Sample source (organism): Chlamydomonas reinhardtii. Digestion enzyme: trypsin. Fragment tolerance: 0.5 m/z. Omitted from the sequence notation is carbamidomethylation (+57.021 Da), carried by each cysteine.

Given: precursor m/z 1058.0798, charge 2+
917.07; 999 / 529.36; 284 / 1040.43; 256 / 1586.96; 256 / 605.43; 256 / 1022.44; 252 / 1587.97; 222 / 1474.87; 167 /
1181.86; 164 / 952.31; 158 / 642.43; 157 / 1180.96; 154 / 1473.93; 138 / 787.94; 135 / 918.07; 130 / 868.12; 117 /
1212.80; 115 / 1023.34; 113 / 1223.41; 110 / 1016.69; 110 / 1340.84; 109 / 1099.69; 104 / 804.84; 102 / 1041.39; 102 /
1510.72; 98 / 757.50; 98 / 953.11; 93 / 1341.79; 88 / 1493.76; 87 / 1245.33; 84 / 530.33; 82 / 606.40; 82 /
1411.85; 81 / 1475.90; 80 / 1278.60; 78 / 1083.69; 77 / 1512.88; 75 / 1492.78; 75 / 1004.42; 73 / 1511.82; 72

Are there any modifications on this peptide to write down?
No, none.

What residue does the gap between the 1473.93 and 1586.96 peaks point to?
Spacing 113.03 -> leucine or isoleucine (L/I), residue mass 113.08.

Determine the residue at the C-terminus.
The residue is lysine (K).

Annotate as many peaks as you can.
529.36: y5 | 1586.96: b14 | 1587.97: b14 13C | 952.31: y17^2+ | 642.43: y6 | 1473.93: b13 | 1212.80: y11 | 1016.69: b9 | 1340.84: y12 | 1099.69: y10 | 757.50: y7 or b7-H2O | 530.33: y5 13C | 1411.85: y13 | 1512.88: y14

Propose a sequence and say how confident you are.
IVKDFTAQIQTLDIPGEVK [99%]